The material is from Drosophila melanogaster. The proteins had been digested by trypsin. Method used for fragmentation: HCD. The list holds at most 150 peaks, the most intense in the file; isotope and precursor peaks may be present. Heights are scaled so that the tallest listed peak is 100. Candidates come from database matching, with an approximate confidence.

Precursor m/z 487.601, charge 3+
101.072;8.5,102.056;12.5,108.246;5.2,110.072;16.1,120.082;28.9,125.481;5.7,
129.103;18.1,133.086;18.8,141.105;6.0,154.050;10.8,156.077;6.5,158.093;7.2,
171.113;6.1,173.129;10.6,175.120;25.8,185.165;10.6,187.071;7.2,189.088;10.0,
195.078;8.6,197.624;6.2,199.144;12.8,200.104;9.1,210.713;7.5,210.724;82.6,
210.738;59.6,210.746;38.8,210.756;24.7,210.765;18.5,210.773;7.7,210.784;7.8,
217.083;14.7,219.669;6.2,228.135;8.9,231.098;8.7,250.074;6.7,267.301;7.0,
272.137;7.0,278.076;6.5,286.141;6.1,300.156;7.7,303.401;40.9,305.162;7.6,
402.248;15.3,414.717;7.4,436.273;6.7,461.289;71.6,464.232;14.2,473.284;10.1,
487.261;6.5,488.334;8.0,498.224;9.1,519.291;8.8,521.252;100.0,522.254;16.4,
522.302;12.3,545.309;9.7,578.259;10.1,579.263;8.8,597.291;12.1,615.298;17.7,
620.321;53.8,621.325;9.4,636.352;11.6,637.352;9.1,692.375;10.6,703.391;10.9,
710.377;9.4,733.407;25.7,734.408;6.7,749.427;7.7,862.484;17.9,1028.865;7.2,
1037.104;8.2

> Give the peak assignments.
102.06: imm. E, 158.09: y1-17, 175.12: y1, 189.09: a2, 217.08: b2, 286.14: internal-GEV, 300.16: internal-EIG, 464.23: y4, 473.28: y9^2, 498.22: b5-18, 521.25: y5, 522.25: y5 13C, 597.29: b6-18, 615.30: b6, 620.32: y6, 621.33: y6 13C, 710.38: b7-18, 733.41: y7, 734.41: y7 13C

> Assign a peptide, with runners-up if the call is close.
SEIGEVLLVGGMTR 99%

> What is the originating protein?
Heat shock 70 kDa protein cognate 5 (Hsc70-5, P29845), residues 378 to 391.

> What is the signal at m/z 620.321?
The peak at m/z 620.321 belongs to y6, i.e. the last 6 residues (VGGMTR), charge 1+.

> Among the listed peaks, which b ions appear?
b2 and b6.